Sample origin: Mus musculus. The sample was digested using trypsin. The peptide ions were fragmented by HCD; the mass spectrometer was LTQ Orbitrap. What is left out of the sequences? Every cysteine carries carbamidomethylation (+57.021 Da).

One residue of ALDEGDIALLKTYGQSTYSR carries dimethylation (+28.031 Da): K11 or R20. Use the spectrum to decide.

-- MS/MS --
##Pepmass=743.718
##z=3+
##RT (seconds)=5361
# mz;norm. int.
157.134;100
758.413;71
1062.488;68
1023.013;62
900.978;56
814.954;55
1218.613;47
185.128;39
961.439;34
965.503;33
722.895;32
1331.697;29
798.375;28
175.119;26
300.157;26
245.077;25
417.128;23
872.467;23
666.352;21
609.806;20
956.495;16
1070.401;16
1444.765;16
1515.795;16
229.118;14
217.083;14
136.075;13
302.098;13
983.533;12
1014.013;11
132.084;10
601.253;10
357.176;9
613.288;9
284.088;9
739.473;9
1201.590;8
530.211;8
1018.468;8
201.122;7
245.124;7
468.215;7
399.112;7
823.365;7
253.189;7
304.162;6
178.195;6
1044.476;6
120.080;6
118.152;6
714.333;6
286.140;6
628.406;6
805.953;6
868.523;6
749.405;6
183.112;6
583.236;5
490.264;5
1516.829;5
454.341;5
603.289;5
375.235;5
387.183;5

y7 at 798.375, y8 at 961.439 and y9 at 1062.488 can be matched with the modification on K11, but not with it on R20. Localized to K11: ALDEGDIALLK(+28.03)TYGQSTYSR.

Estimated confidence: good
Fragment matches: a2 157.13, y13^2 758.41, y9 1062.49, y18^2 1023.01, y16^2 900.98, y14^2 814.95, y10 1218.61, b2 185.13, y8 961.44, y17^2 965.50, y12^2 722.90, y11 1331.70, y7 798.38, y1 175.12, b3 300.16, internal-DE 245.08, internal-DEGD 417.13, y15^2 872.47, y11^2 666.35, y10^2 609.81, y17-H2O^2 956.50, internal-LD 229.12, internal-DE-CO 217.08, immonium Y 136.08, internal-DEG 302.10, y18-H2O^2 1014.01, b6 601.25, internal-GDIA 357.18, internal-DEG-H2O 284.09, y10-NH3 1201.59, internal-LD-CO 201.12, y2-NH3 245.12, y9-H2O 1044.48, b7 714.33, internal-GDI 286.14, y14-H2O^2 805.95, y13-H2O^2 749.41, b6-H2O 583.24, internal-ALLK(+28.03) 454.34